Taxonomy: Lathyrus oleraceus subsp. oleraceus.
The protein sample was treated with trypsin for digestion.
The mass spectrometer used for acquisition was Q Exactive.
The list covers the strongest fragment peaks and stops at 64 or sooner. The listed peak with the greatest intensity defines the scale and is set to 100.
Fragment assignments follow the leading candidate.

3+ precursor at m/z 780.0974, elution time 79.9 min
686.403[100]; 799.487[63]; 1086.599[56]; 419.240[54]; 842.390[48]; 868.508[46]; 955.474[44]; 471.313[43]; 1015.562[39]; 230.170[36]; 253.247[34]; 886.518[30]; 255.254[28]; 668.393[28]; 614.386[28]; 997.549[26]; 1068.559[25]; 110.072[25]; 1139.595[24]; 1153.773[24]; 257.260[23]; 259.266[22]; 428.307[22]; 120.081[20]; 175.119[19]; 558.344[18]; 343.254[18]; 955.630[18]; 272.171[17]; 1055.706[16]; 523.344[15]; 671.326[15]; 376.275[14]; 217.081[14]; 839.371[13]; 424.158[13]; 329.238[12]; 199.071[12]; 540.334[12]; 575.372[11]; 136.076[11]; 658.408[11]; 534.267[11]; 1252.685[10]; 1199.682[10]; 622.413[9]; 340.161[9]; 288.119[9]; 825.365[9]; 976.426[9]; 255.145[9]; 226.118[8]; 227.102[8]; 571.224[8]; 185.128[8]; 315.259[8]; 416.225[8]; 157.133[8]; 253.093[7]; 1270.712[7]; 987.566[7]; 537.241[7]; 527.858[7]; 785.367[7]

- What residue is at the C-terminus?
  R, that is, arginine.

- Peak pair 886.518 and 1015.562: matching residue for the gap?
  The peaks are 129.044 apart, matching glutamate (E) with residue mass 129.043.

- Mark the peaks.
  175.119: y1
272.171: y2
419.240: y3
534.267: y4
671.326: y5
785.367: y6
842.390: y7
955.474: y8
1068.559: y9
1139.595: y10
1252.685: y11
343.254: b1
471.313: b2
558.344: b3
686.403: b4
799.487: b5
886.518: b6
1015.562: b7
1086.599: b8
1199.682: b9
1270.712: b10
255.145: y2-NH3
825.365: y7-NH3
540.334: b3-H2O
668.393: b4-H2O
868.508: b6-H2O
997.549: b7-H2O
315.259: a1
658.408: a4
987.566: a7
157.133: internal-AL-CO
185.128: internal-AL
199.071: internal-SE-H2O
217.081: internal-SE
253.093: internal-HD
288.119: internal-SEA
424.158: internal-GNHD
110.072: imm H
120.081: imm F
230.170: cleaved tag

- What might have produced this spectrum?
  [TMT6plex]-IQSQLSEALAIIGNHDFPR [very high, 99%]

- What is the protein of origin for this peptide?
  Importin N-terminal domain-containing protein (KIW84_045479, A0A9D4XN97, Pisum sativum), residues 105 to 123.

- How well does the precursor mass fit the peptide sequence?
  The calculated value is m/z 780.0954, and the resulting error is +2.6 ppm.